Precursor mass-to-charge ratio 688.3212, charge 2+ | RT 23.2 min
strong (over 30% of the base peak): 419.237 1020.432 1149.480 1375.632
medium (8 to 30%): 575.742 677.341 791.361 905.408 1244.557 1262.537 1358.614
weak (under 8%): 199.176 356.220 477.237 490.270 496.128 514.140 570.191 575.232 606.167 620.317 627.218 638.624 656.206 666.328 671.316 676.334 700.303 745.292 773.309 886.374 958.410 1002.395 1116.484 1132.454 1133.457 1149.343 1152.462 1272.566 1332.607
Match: LIEDNDGEAPFR
Posterior probability: 99%
Also possible: nothing close
Modified residues: none
Calculated mass: 1374.6416 Da
Taxon: Periconia digitata
Measured neutral mass: 1374.628 Da
Ions assigned: 199.176 -> a2, 356.220 -> b3, 419.237 -> y3, 490.270 -> y4, 575.232 -> y10++, 676.334 -> y6, 700.303 -> b6, 791.361 -> y7, 886.374 -> b8, 905.408 -> y8, 1020.432 -> y9, 1132.454 -> y10-NH3, 1133.457 -> y10-NH3 isotope, 1149.480 -> y10, 1244.557 -> y11-H2O, 1262.537 -> y11, 1375.632 -> parent

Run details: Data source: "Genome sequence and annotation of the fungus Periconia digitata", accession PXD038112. Sample source (organism): Periconia digitata. Sample conditions: strain: Y3 (CNCM I-4278); material: mycelium. Proteolysis was carried out with trypsin. MS instrument: timsTOF Pro.